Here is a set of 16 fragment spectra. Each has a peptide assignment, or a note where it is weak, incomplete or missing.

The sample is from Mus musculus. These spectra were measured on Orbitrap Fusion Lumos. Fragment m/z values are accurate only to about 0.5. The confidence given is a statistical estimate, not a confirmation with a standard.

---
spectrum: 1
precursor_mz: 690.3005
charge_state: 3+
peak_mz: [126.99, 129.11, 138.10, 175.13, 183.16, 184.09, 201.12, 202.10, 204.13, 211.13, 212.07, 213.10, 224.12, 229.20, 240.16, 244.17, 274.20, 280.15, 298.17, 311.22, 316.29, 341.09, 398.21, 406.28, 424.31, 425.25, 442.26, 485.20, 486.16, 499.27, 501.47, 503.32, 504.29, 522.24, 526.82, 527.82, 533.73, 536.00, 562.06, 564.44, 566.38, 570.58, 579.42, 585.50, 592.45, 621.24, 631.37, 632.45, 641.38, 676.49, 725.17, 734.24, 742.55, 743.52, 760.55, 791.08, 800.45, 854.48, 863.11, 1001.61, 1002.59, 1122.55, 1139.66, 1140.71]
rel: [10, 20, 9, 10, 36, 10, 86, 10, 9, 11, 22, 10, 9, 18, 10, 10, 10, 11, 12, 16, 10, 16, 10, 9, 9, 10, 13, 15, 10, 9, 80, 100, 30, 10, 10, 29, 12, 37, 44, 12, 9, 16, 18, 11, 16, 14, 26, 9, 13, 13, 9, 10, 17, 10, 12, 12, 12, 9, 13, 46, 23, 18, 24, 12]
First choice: EVSGPNETSS(+79.97)PGSEKPSGSR
Posterior probability: 80%
Next best: EVSGPNETS(+79.97)SPGSEKPSGSR 15%
Interpreted peaks, assuming the first: y5 503.32 | a2 201.12 | y10 2+ 501.47 | y10 1001.61 | y11-H3PO4 2+ 536.00 | y5 M+1 504.29 | y6 631.37 | y10 M+1 1002.59 | b2 229.20 | y12-H3PO4 2+ or y17-H2O 3+ 579.42 | y7 760.55 | y15 2+ 800.45 | b3-H2O 298.17 | b2-H2O 211.13 | b3 316.29 | y2-H2O 244.17 | y1 175.13 | y4 406.28 | y8 2+ 424.31 | y6 M+1 632.45 | b6-H2O or y16 3+ 566.38

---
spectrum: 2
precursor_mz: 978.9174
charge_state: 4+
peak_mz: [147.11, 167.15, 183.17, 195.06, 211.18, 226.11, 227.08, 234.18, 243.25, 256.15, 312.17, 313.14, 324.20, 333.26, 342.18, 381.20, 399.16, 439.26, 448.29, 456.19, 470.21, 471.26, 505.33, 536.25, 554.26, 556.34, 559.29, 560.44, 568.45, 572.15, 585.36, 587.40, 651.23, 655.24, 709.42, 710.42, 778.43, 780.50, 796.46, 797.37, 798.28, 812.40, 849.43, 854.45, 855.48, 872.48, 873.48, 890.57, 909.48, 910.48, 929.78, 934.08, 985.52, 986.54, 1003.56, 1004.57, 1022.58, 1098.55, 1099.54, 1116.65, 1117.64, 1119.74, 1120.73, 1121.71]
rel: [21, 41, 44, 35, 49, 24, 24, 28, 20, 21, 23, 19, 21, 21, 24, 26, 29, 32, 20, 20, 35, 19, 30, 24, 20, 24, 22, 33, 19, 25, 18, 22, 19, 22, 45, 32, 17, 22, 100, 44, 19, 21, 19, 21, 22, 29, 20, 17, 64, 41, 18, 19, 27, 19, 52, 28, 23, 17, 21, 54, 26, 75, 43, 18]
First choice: no reliable match

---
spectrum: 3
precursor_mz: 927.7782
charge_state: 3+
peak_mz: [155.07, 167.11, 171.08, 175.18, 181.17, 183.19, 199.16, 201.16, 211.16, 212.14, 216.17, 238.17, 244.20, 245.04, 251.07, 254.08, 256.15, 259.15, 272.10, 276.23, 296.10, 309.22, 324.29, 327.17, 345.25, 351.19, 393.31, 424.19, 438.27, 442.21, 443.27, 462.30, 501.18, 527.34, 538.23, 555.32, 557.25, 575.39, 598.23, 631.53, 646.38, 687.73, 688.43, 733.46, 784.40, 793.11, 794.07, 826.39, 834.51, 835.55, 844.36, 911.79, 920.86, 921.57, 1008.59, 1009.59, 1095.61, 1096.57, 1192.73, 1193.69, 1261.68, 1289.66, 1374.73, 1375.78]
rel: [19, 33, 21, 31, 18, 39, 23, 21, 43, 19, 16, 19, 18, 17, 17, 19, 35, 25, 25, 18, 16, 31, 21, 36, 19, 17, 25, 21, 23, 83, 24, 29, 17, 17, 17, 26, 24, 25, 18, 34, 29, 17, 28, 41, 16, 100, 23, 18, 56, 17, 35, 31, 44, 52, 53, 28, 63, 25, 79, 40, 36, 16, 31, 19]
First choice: SSDPTQDLPGTPLLS(+79.97)PSSSTSALSVTR
Posterior probability: 90%
Next best: SSDPTQDLPGT(+79.97)PLLSPSSSTSALSVTR 5%
Interpreted peaks, assuming the first: y16-H3PO4 2+ or y15 2+ 793.11 | y12 1192.73 | y11 1095.61 | y8 834.51 | y10 1008.59 | y9 921.57 | y18 2+ 920.86 | y7 733.46 | y12 M+1 1193.69 | b8 or b16 2+ 844.36 | y13-H3PO4 2+ 631.53 | y1 175.18 | y6 646.38 | y4 462.30 | y10 M+1 1009.59 | y11 M+1 1096.57 | y2-NH3 259.15 | b3-H2O 272.10 | y5 575.39 | b8-H2O 826.39 | y2 276.23 | b6-H2O 598.23 | y8 M+1 835.55 | y15-H2O 2+ 784.40

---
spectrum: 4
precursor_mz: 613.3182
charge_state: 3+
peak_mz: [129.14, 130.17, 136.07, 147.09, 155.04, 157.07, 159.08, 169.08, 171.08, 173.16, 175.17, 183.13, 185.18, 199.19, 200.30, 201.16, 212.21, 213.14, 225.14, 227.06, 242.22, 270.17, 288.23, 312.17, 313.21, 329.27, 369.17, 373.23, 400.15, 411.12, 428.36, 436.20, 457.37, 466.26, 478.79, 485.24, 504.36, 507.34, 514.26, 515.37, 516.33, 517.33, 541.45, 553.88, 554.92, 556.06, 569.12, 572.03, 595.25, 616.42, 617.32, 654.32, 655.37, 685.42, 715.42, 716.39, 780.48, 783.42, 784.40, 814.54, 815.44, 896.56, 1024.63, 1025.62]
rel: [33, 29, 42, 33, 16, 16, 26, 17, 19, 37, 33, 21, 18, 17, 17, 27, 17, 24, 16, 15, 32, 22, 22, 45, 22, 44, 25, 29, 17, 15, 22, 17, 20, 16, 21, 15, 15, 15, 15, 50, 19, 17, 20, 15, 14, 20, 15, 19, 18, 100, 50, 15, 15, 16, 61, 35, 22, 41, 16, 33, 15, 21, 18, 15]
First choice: KTSS(+79.97)GLELQVVTSVPGR
Posterior probability: 45%
Next best: KTS(+79.97)SGLELQVVTSVPGR 35%; KT(+79.97)SSGLELQVVTSVPGR 20%
Interpreted peaks, assuming the first: y6 616.42 | y7 715.42 | y5 515.37 | y6 M+1 617.32 | y3 329.27 | b7 783.42 | y7 M+1 716.39 | y1 175.17 | y8 814.54 | y4 428.36 | b8 896.56 | y5 M+1 516.33 | b9 1024.63 | b2-H2O 212.21 | b4-H2O 466.26 | b7-H3PO4 685.42 | b7 M+1 784.40 | y8 M+1 815.44 | b6 654.32

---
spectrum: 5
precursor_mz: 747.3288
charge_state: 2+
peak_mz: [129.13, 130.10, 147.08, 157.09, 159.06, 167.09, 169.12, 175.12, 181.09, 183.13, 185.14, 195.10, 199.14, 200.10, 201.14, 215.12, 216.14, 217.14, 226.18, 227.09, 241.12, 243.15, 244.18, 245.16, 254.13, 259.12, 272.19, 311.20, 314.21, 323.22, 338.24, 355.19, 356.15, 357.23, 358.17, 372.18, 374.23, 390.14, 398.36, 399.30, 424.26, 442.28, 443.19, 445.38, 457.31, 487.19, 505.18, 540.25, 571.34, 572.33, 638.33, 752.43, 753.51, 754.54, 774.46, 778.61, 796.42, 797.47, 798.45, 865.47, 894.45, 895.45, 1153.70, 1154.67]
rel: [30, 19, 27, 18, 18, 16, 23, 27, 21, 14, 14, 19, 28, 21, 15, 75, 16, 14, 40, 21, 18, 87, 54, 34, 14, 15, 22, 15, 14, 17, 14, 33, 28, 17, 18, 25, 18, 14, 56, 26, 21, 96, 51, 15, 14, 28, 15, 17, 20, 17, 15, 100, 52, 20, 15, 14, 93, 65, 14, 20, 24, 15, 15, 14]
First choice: LEEDLPQEPTS(+79.97)R
Posterior probability: 50%
Next best: LEEDLPQEPT(+79.97)SR 45%
Interpreted peaks, assuming the first: y4-H3PO4 442.28 | y7-H3PO4 796.42 | b2 243.15 | a2 215.12 | y3 443.19 | b4 487.19 | y1 175.12 | b3 372.18 | y7 894.45 | y5-H3PO4 571.34 | y1-H2O 157.09 | y4 540.25 | y7 M+1 895.45

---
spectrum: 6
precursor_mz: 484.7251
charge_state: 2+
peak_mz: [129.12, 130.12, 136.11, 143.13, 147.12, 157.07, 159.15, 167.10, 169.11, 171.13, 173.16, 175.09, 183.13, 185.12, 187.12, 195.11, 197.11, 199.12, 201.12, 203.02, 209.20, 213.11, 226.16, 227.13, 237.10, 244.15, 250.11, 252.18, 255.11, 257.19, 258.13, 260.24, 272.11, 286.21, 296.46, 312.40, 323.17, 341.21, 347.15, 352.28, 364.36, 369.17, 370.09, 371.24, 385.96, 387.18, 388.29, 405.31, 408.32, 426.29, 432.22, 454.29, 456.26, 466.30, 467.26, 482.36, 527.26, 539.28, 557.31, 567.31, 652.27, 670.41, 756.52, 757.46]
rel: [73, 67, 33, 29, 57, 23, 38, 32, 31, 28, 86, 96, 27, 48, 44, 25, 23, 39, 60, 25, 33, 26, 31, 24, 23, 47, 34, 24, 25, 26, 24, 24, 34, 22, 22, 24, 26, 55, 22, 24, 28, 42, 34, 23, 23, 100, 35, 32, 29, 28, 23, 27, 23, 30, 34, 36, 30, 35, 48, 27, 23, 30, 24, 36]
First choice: LSIST(+79.97)PDR
Posterior probability: 55%
Next best: LSIS(+79.97)TPDR 45%
Interpreted peaks, assuming the first: y3 387.18 | y1 175.09 | a2 173.16 | b2 201.12 | y5-H3PO4 557.31 | y7-H3PO4 757.46 | y3 M+1 388.29 | y6-H3PO4 670.41 | b2-H2O 183.13 | y1-H2O 157.07 | a3 286.21

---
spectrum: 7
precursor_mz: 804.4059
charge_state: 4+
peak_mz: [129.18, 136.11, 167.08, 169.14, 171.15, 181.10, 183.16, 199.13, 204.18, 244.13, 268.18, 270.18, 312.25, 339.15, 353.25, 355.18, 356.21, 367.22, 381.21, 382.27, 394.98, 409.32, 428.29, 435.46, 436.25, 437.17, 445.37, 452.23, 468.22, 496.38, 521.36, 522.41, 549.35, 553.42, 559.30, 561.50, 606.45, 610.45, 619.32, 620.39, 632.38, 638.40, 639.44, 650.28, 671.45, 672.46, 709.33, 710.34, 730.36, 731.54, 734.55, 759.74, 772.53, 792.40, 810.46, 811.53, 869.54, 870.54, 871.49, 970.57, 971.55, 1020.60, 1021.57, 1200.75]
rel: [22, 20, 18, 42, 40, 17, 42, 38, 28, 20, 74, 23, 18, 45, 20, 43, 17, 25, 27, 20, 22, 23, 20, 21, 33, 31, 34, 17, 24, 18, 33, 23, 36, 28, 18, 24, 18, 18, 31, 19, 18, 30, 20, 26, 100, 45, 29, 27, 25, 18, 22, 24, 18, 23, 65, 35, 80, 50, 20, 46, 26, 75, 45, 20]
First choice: none found

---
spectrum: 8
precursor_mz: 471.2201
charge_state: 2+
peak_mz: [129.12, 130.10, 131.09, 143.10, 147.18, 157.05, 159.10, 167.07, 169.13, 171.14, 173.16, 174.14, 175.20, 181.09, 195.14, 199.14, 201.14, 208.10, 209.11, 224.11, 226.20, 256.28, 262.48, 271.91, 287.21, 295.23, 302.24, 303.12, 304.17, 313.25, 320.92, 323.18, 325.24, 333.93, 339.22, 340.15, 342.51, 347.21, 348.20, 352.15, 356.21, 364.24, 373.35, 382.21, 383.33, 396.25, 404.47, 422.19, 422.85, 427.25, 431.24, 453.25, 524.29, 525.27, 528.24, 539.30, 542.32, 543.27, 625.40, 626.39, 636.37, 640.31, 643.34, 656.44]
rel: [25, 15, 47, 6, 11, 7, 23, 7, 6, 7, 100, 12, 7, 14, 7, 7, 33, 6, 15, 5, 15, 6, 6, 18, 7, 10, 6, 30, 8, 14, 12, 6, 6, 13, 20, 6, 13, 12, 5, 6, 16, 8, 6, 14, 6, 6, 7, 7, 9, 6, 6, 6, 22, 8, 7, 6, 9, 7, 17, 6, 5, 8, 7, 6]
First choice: TVTPASS(+79.97)AK
Posterior probability: 55%
Next best: TVTPAS(+79.97)SAK 40%
Interpreted peaks, assuming the first: a2 173.16 | b2 201.14 | y1-H2O 129.12 | y6 2+ 320.92 | y1 147.18 | y6-H3PO4 542.32 | y6 640.31 | y3-H3PO4 287.21 | y7-H3PO4 643.34 | b6-H2O 539.30 | b3 302.24

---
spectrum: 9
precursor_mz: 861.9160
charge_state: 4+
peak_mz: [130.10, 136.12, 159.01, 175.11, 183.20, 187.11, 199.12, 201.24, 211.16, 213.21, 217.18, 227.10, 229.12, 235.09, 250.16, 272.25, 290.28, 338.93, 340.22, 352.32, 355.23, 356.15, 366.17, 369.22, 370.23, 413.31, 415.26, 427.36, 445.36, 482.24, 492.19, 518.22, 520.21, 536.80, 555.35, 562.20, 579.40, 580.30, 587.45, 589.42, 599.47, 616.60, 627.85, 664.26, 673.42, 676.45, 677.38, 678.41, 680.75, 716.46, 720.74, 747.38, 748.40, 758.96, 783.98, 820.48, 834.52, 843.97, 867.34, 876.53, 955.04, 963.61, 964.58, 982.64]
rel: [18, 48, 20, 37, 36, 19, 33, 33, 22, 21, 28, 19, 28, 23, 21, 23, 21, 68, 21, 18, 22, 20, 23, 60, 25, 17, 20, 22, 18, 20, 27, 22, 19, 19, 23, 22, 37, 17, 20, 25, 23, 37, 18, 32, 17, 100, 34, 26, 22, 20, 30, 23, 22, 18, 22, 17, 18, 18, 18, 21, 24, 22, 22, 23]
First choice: not identified

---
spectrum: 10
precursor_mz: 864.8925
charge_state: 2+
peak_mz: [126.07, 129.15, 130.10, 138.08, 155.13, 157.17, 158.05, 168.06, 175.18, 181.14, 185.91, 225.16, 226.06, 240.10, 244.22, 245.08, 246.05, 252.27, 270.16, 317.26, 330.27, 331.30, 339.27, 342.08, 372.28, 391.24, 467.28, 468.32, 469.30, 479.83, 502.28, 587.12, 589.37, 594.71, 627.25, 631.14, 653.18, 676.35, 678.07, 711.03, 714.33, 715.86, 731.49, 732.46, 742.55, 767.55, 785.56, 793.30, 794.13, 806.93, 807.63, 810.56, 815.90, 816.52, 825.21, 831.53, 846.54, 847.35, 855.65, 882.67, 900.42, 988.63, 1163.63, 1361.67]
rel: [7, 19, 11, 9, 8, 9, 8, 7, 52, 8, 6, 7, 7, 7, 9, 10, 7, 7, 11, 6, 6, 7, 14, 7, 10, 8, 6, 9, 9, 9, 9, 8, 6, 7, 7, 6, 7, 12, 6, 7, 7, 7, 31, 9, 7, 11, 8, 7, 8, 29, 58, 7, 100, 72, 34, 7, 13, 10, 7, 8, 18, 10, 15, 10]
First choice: RIS(+79.97)ETSEDQTLVDR
Posterior probability: 80%
Next best: RISETS(+79.97)EDQTLVDR 15%
Interpreted peaks, assuming the first: prec-H3PO4 2+ 815.90 | y1 175.18 | y6 731.49 | a1 129.15 | b8-H3PO4 900.42 | y10 1163.63 | b3-H3PO4 339.27 | y7 846.54 | b2 270.16 | y3-NH3 372.28 | y12-H3PO4 1361.67 | y6 M+1 732.46 | y1-H2O 157.17 | y4 502.28 | b4-H3PO4 468.32 | b7-H3PO4 785.56 | b2-H2O 252.27

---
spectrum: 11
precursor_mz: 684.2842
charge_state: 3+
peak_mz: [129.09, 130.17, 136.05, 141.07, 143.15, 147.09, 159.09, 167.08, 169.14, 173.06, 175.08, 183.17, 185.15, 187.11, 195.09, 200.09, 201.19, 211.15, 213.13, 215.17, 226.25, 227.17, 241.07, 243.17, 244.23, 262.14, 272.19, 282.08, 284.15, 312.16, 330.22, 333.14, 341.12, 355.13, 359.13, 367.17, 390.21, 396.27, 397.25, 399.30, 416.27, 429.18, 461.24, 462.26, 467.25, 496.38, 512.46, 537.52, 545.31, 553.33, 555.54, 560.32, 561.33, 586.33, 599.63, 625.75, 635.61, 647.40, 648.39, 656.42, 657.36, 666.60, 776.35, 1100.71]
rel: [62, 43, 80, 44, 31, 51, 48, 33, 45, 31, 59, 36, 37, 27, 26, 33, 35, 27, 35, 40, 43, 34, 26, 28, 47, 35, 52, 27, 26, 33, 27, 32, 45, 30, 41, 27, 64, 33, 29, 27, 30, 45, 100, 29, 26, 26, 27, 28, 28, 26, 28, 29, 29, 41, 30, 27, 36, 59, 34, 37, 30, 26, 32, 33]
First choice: LESLYS(+79.97)DEEEESVAGADK
Posterior probability: 70%
Next best: LES(+79.97)LYSDEEEESVAGADK 20%; LESLY(+79.97)SDEEEESVAGADK 5%
Interpreted peaks, assuming the first: y5 461.24 | imm(Y) 136.05 | y4 390.21 | y1-H2O 129.09 | y7 647.40 | y1 147.09 | a2 215.17 | y2 262.14 | b3-H2O 312.16 | y8 776.35 | y3 333.14 | y5 M+1 462.26 | y6 560.32 | b2 243.17 | b3 330.22

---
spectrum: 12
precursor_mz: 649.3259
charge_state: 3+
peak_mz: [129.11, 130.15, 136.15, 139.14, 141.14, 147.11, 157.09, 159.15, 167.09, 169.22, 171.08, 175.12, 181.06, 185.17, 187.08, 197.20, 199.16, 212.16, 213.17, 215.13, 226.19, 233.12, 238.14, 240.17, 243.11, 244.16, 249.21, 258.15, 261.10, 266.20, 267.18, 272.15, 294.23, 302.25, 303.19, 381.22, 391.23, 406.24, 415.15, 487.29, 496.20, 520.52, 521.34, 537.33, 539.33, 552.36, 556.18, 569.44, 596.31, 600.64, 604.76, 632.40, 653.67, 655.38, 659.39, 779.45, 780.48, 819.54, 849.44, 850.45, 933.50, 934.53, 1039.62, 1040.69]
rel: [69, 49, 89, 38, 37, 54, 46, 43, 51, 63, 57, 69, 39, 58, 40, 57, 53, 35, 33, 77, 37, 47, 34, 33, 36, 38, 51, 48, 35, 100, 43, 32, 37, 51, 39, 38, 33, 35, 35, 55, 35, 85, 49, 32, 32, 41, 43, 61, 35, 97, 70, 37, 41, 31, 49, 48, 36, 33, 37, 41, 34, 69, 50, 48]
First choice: ELPTLSPAPDTGLS(+79.97)PSKR
Posterior probability: 90%
Next best: ELPTLSPAPDT(+79.97)GLSPSKR 5%
Interpreted peaks, assuming the first: a2 215.13 | y11 2+ 604.76 | y1 175.12 | y10 2+ 569.44 | y4 487.29 | y12 2+ 653.67 | b2 243.11

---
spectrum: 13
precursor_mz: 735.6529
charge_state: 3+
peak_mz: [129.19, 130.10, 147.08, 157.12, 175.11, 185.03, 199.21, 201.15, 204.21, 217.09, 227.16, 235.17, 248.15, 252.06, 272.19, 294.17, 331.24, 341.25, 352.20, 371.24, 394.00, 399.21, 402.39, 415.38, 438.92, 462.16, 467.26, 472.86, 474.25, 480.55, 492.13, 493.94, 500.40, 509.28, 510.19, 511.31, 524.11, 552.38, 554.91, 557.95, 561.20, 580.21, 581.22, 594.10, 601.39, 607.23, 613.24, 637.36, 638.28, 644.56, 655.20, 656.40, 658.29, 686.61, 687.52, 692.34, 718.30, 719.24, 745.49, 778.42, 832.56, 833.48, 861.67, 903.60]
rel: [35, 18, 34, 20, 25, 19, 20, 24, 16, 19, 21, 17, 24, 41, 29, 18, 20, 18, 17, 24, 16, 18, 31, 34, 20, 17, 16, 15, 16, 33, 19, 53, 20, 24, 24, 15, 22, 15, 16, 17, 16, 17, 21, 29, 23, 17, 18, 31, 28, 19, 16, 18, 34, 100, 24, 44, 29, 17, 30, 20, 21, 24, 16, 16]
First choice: NHPGSDTS(+79.97)PEAEASSGGGGVALK
Posterior probability: 70%
Next best: NHPGS(+79.97)DTSPEAEASSGGGGVALK 15%; NHPGSDT(+79.97)SPEAEASSGGGGVALK 10%
Interpreted peaks, assuming the first: b2 252.06 | y8 658.29 | y1 147.08 | y9 745.49 | b3 2+ 175.11 | y7 601.39 | y10 832.56 | y3 331.24 | a6 580.21 | y11 903.60 | y13 2+ 552.38

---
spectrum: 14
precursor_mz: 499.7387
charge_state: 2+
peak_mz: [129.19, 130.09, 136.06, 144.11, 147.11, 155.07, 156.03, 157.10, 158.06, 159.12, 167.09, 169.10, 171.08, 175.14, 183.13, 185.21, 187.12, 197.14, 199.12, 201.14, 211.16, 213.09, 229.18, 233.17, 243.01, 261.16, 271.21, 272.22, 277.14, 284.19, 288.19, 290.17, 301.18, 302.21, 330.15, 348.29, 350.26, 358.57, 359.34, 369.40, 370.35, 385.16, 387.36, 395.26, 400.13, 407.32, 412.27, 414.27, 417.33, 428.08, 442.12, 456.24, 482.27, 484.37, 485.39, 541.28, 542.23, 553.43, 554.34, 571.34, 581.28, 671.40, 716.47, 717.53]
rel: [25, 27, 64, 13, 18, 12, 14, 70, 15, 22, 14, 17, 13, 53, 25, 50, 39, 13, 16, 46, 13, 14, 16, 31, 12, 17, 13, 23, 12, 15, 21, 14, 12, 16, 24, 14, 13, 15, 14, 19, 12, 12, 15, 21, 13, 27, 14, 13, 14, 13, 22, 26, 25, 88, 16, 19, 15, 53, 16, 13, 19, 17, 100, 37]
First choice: SPYS(+79.97)PVLR
Posterior probability: 99%
Interpreted peaks: y6-H3PO4 716.47 | y4 484.37 | a2 157.10 | imm(Y) 136.06 | y1 175.14 | y5-H3PO4 553.43 | b2 185.21 | y6-H3PO4 M+1 717.53 | b3-H2O 330.15 | y2 288.19 | y4 M+1 485.39 | y5-H3PO4 M+1 554.34 | y3 387.36 | b3 348.29 | b4-H3PO4 417.33 | b2-H2O 167.09 | y2-NH3 271.21

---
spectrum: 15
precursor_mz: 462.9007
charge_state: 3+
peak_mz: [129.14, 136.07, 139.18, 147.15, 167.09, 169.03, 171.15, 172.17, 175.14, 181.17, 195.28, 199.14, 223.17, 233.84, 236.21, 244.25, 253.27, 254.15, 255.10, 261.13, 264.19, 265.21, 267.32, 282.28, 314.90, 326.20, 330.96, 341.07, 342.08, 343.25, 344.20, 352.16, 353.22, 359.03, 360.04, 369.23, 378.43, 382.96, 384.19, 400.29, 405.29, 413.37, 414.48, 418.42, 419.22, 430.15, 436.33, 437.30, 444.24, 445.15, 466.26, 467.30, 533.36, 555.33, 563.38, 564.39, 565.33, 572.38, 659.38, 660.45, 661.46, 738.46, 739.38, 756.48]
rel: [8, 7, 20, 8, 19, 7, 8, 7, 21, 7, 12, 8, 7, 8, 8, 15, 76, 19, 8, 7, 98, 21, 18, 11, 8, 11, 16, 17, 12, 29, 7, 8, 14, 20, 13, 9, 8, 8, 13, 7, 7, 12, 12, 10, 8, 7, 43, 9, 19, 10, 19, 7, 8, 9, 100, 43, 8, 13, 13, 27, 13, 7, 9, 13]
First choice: RPVT(+79.97)PPSQTPAR
Posterior probability: 95%
Interpreted peaks: b4-H3PO4 436.33 | y3 343.25 | y1 175.14 | y4 444.24 | b5-H3PO4 2+ 267.32 | b3 353.22 | y7 756.48 | y5 572.38 | y6 659.38 | y3-NH3 326.20 | y5-NH3 555.33 | b4-H3PO4 M+1 437.30 | y7-NH3 739.38 | a1 129.14 | b2-H2O 236.21 | b5-H3PO4 533.36

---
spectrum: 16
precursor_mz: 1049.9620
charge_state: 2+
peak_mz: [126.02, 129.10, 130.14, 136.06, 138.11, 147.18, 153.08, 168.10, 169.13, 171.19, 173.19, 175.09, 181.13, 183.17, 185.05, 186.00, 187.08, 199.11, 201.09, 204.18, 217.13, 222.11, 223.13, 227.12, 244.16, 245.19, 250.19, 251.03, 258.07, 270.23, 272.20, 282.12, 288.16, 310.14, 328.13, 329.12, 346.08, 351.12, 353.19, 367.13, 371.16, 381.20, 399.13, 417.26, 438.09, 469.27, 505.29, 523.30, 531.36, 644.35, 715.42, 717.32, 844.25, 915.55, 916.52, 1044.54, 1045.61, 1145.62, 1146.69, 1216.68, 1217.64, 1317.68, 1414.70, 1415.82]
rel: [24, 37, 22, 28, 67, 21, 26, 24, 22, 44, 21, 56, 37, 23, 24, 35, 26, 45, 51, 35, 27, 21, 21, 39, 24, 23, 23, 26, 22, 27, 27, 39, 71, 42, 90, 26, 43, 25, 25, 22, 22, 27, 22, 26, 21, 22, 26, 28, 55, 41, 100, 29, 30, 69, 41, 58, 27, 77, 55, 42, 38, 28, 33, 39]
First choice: ESEAST(+79.97)PTATEAEALGGELR
Posterior probability: 75%
Next best: ESEAS(+79.97)TPTATEAEALGGELR 20%
Interpreted peaks, assuming the first: y7 715.42 | b3-H2O 328.13 | y11 1145.62 | y2 288.16 | y9 915.55 | y10 1044.54 | y1 175.09 | y11 M+1 1146.69 | y5 531.36 | b2-H2O 199.11 | b3 346.08 | y12 1216.68 | y9 M+1 916.52 | y6 644.35 | y12 M+1 1217.64 | y14 1414.70 | y13 1317.68 | b2 217.13 | y10 M+1 1045.61 | y2-H2O 270.23 | y3 or b4 417.26 | b4-H2O 399.13